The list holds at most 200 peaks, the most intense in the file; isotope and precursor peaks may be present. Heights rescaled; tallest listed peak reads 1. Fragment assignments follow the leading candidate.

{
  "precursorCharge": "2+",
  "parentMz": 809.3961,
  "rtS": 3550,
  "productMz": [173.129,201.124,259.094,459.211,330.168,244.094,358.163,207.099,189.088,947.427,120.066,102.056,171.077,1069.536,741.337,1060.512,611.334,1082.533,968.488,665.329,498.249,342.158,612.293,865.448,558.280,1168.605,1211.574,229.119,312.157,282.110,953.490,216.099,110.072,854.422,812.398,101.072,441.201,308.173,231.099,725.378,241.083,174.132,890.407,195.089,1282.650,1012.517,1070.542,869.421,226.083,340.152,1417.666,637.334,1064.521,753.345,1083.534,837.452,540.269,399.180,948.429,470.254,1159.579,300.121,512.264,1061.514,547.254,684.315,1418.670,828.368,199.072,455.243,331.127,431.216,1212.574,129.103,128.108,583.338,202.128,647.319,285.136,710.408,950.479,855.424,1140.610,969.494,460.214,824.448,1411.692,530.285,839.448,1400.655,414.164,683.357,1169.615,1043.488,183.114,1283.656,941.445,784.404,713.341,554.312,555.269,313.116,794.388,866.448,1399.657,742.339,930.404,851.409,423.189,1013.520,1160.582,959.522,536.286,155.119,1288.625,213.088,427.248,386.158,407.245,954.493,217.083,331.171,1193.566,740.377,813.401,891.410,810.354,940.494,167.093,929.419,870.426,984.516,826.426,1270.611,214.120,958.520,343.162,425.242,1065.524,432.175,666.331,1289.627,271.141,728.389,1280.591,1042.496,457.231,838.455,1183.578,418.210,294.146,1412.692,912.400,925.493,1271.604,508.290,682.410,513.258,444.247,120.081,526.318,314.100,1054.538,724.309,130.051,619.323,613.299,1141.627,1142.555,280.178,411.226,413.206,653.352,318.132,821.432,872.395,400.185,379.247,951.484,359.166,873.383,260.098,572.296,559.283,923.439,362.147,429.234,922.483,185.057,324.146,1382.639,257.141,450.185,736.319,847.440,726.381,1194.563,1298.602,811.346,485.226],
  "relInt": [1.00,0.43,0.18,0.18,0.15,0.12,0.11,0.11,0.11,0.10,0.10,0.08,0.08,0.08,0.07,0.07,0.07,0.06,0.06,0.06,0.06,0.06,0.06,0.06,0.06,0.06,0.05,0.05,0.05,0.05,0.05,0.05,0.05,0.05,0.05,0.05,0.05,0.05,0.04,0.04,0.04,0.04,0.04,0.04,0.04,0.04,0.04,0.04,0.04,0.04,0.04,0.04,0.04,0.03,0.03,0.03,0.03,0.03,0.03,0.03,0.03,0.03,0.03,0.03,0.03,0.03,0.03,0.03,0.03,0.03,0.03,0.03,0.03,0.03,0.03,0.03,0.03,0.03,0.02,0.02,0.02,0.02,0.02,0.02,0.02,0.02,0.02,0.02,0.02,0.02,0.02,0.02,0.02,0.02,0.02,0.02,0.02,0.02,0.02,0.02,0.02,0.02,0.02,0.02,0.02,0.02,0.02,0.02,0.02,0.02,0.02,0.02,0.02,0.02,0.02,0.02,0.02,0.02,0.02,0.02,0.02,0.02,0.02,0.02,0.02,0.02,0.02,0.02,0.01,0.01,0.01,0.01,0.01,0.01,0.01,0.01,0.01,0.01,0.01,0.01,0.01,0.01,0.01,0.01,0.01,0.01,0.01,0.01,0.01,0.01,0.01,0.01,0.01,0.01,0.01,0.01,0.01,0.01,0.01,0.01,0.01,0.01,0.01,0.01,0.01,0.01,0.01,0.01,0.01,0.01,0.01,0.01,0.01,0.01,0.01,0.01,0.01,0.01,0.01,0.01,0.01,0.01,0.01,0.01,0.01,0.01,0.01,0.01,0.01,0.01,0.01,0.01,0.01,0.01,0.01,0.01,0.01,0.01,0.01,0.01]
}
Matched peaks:
102.056,y1-H2O
110.072,imm(H)
120.066,y1
120.081,imm(F)
167.093,internal GH-CO
173.129,a2
174.132,a2 isotope
183.114,b2-H2O
189.088,y2-H2O
195.089,internal GH
199.072,internal ES-H2O
201.124,b2
202.128,b2 isotope
207.099,y2
214.120,internal VN
216.099,internal NE-CO
217.083,internal ES
226.083,internal NE-H2O
229.119,internal VE
231.099,internal EE-CO
241.083,internal EE-H2O
244.094,internal NE
257.141,internal HF-CO
259.094,internal EE
260.098,internal EE isotope
271.141,internal GVN
285.136,internal HF
308.173,internal LGH
312.157,b3-H2O
313.116,internal NES-H2O
318.132,y3-H2O
330.168,b3
331.127,internal NES
331.171,b3 isotope
340.152,internal VEE-H2O
342.158,internal GHF
343.162,internal VNE
358.163,internal VEE
359.166,internal VEE isotope
399.180,internal GHFG
400.185,internal GVNE
407.245,internal VLGH
418.210,internal FGVN
431.216,a4
432.175,y4-H2O
441.201,b4-H2O
450.185,y4
455.243,internal LGHF
457.231,internal VEEV
459.211,b4
460.214,b4 isotope
530.285,a5
540.269,b5-H2O
558.280,b5
559.283,b5 isotope
653.352,b6-H2O
728.389,b7
736.319,y7-NH3
753.345,y7
837.452,a8
838.455,a8 isotope
847.440,b8-H2O
865.448,b8
866.448,b8 isotope
872.395,y8-H2O
873.383,y8-NH3
890.407,y8
891.410,y8 isotope
929.419,y9-H2O
930.404,y9-NH3
947.427,y9
948.429,y9 isotope
984.516,a9
1012.517,b9
1013.520,b9 isotope
1042.496,y10-H2O
1043.488,y10-NH3
1060.512,y10
1061.514,y10 isotope
1069.536,b10
1070.542,b10 isotope
1140.610,a11
1142.555,y11-NH3
1159.579,y11
1160.582,y11 isotope
1168.605,b11
1169.615,b11 isotope
1270.611,y12-H2O
1271.604,y12-H2O isotope
1282.650,b12
1283.656,b12 isotope
1288.625,y12
1289.627,y12 isotope
1399.657,y13-H2O
1400.655,y13-H2O isotope
1411.692,b13
1412.692,b13 isotope
1417.666,y13
1418.670,y13 isotope
Best hit: TVEEVLGHFGVNEST
Estimated confidence: 99%
Elemental formula: C70H108N18O26 | Precursor mass error: +5.8 ppm | Intensity explained: 68% | Cleavages seen: 13 of 14 | Protein match: Sarcoplasmic/endoplasmic reticulum calcium ATPase 2 (ATP2A2, P16615) | Protein positions: 8-22 | Order not fixed by the main ion series: T1-V2

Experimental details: The analysed material came from Homo sapiens. Recorded for this sample: clinical group: histologically normal; time: adult; material: heart; extract: basic reversed-phase peptide fractionation; method: basic reversed-phase fractionation, LTQ Orbitrap Velos; fraction: 13. Fragmentation = HCD.